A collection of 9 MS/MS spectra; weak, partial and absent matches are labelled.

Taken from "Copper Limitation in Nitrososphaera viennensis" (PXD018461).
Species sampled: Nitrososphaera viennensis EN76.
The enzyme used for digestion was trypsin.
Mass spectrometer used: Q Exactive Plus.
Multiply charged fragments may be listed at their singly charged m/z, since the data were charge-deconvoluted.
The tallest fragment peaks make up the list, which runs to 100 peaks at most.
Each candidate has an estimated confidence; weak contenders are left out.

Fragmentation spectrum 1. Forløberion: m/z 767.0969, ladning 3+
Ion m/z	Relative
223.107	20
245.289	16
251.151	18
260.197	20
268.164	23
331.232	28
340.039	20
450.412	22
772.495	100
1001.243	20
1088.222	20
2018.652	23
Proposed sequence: ATLTALGTQIEAEDISAVLAAIK
Confidence in the match: about even, 60%
Precursor neutral mass: 2298.269 Da
Identified fragments: 260.197 = y2, 268.164 = b3-H2O, 331.232 = y3, 772.495 = y8

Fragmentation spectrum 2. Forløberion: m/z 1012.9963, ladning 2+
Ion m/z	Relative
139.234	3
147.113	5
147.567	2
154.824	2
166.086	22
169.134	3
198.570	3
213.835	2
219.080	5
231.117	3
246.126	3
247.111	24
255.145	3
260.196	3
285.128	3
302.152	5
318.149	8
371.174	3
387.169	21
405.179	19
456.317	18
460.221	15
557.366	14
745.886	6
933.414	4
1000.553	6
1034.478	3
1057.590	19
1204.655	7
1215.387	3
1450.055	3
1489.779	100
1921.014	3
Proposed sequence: VM[+15.9949]ASMPGMFGGGLTDTPVIK
Confidence in the match: almost certain, 98%
Intensity explained: 71%
Protein's organism: Nitrososphaera viennensis
Precursor neutral mass: 2023.978 Da
Identified fragments: 147.113 = y1, 219.080 = int M[+15.9949]A, 247.111 = b2, 260.196 = y2, 318.149 = b3, 387.169 = b4-H2O, 405.179 = b4, 456.317 = y4, 557.366 = y5, 1057.590 = y11, 1204.655 = y12, 1489.779 = y15

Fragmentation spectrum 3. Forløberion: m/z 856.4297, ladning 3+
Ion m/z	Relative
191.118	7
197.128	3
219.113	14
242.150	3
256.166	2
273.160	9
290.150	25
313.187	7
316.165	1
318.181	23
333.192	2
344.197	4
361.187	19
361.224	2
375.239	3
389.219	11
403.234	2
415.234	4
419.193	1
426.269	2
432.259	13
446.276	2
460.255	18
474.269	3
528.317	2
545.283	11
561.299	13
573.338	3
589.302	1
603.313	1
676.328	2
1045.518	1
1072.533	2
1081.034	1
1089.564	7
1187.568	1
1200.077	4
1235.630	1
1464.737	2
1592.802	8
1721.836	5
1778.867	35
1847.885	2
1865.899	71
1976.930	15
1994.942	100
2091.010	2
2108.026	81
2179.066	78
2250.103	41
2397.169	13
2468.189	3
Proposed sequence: VAFAAIESGEQFLDAVSRDESIGR
Confidence in the match: almost certain, 99%
Intensity explained: 93%
Protein's organism: Nitrososphaera viennensis
Precursor neutral mass: 2566.267 Da
Identified fragments: 191.118 = int AF-CO, 219.113 = int AF, 256.166 = int AAI, 290.150 = int AFA, 318.181 = b3, 361.187 = int AFAA, 361.224 = a4, 389.219 = b4, 403.234 = int FAAI, 415.234 = y4-NH3, 432.259 = y4, 460.255 = b5, 545.283 = y10++, 561.299 = y5, 573.338 = b6, 676.328 = y6, 1045.518 = y19-H2O++, 1072.533 = y10-NH3, 1081.034 = y20-H2O++, 1089.564 = y10, 1187.568 = y11-NH3, 1464.737 = y13, 1592.802 = y14, 1721.836 = y15, 1778.867 = y16, 1847.885 = y17-H2O, 1865.899 = y17, 1976.930 = y18-H2O, 1994.942 = y18, 2091.010 = y19-NH3, 2108.026 = y19, 2179.066 = y20, 2250.103 = y21, 2397.169 = y22, 2468.189 = y23

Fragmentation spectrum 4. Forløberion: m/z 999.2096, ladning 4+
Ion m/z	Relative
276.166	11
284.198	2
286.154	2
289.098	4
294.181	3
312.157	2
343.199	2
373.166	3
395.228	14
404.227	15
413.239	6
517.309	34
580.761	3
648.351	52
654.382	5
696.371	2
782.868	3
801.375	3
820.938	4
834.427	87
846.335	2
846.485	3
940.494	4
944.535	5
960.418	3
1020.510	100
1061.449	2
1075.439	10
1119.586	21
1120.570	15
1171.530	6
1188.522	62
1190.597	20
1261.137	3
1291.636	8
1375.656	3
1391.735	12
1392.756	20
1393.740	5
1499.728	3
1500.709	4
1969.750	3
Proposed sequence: VMDDDKQQDLPTITIQC[+57.0215]PTC[+57.0215]DNNTAVWWMLQTR
Confidence in the match: highly likely, 90%
Intensity explained: 78%
Protein's organism: Nitrososphaera viennensis
Precursor neutral mass: 3992.809 Da
Identified fragments: 276.166 = y2, 286.154 = int VW, 289.098 = int QC[+57.0215], 343.199 = int TIQ, 373.166 = int WW, 404.227 = y3, 413.239 = int PTIT, 517.309 = y4, 648.351 = y5, 654.382 = int PTITIQ, 834.427 = y6, 960.418 = b8, 1020.510 = y7, 1075.439 = b9, 1119.586 = y8, 1171.530 = b20-H2O++, 1188.522 = b10, 1190.597 = y9, 1499.728 = b13

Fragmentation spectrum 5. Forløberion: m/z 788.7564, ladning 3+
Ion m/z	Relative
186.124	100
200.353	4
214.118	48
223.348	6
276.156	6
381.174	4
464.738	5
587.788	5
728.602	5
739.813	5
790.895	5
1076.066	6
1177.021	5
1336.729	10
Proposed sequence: NVLDSVIDATLKEVSLEYVEK
Confidence in the match: about even, 60%
Precursor neutral mass: 2363.247 Da
Identified fragments: 186.124 = a2, 214.118 = b2, 276.156 = y2, 1076.066 = y19++, 1336.729 = y11

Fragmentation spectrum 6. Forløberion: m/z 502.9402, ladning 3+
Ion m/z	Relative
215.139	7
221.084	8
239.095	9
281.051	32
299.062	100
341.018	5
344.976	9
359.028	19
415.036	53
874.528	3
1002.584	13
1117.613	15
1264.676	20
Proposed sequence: ELFDQYGIRIPR
Confidence in the match: highly likely, 90%
Intensity explained: 20%
Protein's organism: Nitrososphaera viennensis
Precursor neutral mass: 1505.799 Da
Identified fragments: 215.139 = a2, 874.528 = y7, 1002.584 = y8, 1117.613 = y9, 1264.676 = y10

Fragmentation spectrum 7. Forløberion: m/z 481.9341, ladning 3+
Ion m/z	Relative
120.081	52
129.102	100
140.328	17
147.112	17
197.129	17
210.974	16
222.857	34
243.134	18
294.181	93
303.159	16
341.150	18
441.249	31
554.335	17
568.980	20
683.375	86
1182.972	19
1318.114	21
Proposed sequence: VKFDTAVELFFK
Confidence in the match: highly likely, 90%
Intensity explained: 70%
Protein's organism: Nitrososphaera viennensis
Precursor neutral mass: 1442.780 Da
Identified fragments: 120.081 = imm. F, 129.102 = y1-H2O, 147.112 = y1, 243.134 = int EL, 294.181 = y2, 441.249 = y3, 554.335 = y4, 683.375 = y5

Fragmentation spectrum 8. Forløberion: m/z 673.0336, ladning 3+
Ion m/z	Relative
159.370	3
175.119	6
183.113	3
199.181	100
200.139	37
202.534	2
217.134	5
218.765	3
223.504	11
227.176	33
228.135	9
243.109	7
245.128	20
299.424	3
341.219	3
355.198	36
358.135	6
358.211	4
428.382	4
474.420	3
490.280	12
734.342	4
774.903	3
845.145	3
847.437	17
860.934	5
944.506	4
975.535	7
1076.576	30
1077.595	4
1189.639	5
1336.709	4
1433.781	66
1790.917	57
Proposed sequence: LIAGNDPFITKLEDMLAR
Confidence in the match: almost certain, 99%
Intensity explained: 74%
Protein's organism: Nitrososphaera viennensis
Precursor neutral mass: 2016.079 Da
Identified fragments: 175.119 = y1, 199.181 = a2, 217.134 = int PF-CO, 227.176 = b2, 243.109 = int AGN, 245.128 = int PF, 358.135 = int AGND, 358.211 = int PFI, 490.280 = y4, 734.342 = y6, 774.903 = y13++, 847.437 = y7, 975.535 = y8, 1076.576 = y9, 1189.639 = y10, 1336.709 = y11, 1433.781 = y12, 1790.917 = y16

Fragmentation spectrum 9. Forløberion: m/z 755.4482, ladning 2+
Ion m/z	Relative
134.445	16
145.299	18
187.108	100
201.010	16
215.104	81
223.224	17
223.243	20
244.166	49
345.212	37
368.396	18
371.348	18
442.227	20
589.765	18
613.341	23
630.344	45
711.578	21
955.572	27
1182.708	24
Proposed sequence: DVLGGIVLLGEVTPK
Confidence in the match: almost certain, 99%
Intensity explained: 67%
Protein's organism: Nitrososphaera viennensis
Precursor neutral mass: 1508.882 Da
Identified fragments: 187.108 = a2, 215.104 = b2, 244.166 = y2, 345.212 = y3, 442.227 = b5, 630.344 = y6, 955.572 = y9, 1182.708 = y12